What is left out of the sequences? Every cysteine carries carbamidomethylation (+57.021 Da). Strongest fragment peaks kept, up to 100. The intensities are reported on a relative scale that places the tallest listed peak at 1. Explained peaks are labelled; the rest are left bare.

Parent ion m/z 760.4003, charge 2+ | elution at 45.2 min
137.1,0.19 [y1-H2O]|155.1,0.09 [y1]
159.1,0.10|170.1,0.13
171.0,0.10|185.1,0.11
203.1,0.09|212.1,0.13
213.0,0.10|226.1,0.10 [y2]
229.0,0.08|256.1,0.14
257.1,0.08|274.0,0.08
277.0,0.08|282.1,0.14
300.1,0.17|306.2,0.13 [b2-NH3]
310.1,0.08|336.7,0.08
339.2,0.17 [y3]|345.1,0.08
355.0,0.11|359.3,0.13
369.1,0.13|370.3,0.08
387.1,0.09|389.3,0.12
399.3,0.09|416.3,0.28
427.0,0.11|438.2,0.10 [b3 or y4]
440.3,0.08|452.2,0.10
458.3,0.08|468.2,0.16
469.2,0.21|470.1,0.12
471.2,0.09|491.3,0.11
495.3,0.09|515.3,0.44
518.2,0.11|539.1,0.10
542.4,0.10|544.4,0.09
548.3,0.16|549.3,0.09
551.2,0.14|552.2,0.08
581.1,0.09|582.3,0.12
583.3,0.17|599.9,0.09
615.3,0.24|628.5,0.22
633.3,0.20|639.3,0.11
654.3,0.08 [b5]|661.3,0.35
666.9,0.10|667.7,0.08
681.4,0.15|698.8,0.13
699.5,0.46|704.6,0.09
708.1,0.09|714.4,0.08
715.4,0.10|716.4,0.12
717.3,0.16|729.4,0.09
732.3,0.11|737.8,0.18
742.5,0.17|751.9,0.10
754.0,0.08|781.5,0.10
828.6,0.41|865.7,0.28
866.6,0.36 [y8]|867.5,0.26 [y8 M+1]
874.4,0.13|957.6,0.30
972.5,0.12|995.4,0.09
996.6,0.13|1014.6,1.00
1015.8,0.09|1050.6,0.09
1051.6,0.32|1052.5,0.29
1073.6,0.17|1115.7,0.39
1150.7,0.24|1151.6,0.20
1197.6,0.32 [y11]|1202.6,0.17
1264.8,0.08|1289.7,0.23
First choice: WK(+8.01)DTDEADLVLAK(+8.01)
Match confidence: moderate, 80%

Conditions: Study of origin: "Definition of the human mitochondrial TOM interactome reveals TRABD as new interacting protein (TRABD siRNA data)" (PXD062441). The sample was taken from Homo sapiens. Sample details: strain: HEK293 Flp-In T-REx; material: whole cell lysate; medium: SILAC DMEM high glucose with 10% dialyzed FBS; time: 72 h after siRNA transfection; silac mix: TRABD siRNA versus non-targeting siRNA. Digest: trypsin. These are HCD spectra acquired on Orbitrap Ascend. Low-resolution MS/MS; allow 0.5 m/z on fragment masses.